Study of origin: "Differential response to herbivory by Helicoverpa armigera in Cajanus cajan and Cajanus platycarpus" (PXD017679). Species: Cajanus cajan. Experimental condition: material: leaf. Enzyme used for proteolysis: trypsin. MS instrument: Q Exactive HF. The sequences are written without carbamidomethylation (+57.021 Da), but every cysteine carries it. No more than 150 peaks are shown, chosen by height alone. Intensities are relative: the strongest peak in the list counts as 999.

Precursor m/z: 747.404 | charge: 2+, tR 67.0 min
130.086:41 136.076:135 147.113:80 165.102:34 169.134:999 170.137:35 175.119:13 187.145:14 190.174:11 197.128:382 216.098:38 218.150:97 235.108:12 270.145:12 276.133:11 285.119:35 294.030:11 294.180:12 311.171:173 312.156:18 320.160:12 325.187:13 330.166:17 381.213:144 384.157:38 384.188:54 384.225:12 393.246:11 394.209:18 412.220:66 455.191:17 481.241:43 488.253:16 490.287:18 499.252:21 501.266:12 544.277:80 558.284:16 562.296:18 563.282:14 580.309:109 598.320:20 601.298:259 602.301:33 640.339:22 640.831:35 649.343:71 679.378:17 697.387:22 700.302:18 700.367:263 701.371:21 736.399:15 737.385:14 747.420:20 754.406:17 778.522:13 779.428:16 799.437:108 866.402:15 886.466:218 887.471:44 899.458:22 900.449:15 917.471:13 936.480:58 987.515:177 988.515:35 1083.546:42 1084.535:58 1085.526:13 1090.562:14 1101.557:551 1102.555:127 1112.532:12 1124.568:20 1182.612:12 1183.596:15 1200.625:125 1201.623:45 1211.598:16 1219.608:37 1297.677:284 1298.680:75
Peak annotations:
169.13	a2
1101.56	y10
197.13	b2
1297.68	y12
700.37	y6
601.30	y5
886.47	y8
987.52	y9
311.17	int(PVN)
381.21	y3
136.08	Imm-Y
1102.56	y10+i
1200.63	y11
799.44	y7
218.15	y2
544.28	y4
147.11	y1
1298.68	y12+i
649.34	y12^2
412.22	int(PVNT)
1084.54	y10-NH3
1201.62	y11+i
887.47	y8+i
1083.55	y10-H2O
130.09	y1-NH3
384.16	int(GYY)
216.10	int(NT)
988.52	y9+i
170.14	a2+i
640.83	y12-NH3^2
602.30	y5+i
640.34	y12-H2O^2
499.25	int(PVNTS)
701.37	y6+i
598.32	int(PVNTSV)
455.19	int(GYYA)
1183.60	y11-NH3
294.18	b3
320.16	int(VGY)
1182.61	y11-H2O
235.11	int(YA)
393.25	b4
Peptide call: PVPVNTSVVGYYAK (confidence 0.99)
PTMs: none | Chemical formula: C70H108N16O20 | Monoisotopic mass: 1492.7926 Da | Intensity explained: 85% | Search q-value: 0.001 | Protein: glutamate synthase (ferredoxin) (KK1_032080, A0A151RUY7) | Organism: Cajanus cajan | Observed mass: 1492.793 Da | Order taken from the database: P1-V2